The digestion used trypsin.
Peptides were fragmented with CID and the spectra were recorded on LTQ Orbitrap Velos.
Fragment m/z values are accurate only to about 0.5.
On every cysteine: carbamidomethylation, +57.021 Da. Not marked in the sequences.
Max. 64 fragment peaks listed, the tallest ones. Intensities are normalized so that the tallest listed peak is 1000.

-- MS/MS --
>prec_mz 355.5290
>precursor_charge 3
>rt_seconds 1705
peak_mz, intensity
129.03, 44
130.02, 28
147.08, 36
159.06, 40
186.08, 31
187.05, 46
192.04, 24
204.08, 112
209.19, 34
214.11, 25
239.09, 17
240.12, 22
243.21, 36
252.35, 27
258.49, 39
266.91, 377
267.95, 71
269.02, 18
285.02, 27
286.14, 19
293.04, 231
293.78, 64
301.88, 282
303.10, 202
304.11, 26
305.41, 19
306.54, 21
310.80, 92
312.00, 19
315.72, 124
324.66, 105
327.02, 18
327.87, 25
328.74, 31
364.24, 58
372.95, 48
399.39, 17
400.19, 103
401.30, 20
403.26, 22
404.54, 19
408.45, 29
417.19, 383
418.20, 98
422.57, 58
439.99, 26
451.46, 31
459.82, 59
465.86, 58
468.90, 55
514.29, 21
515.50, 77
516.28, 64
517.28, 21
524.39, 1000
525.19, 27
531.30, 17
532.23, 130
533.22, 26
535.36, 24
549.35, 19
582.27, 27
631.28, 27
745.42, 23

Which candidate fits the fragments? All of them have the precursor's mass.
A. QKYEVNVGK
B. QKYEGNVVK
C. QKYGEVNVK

QKYEVNVGK, listed as A.

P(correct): 99%
Annotation:
m/z 147.08: y1
m/z 204.08: y2
m/z 209.19: y4++
m/z 240.12: b2-NH3
m/z 315.72: b5-H2O++
m/z 324.66: b5++
m/z 400.19: y4-NH3
m/z 401.30: y4-NH3 isotope
m/z 417.19: y4
m/z 418.20: y4 isotope
m/z 468.90: y8++
m/z 532.23: b4-NH3
m/z 533.22: b4-NH3 isotope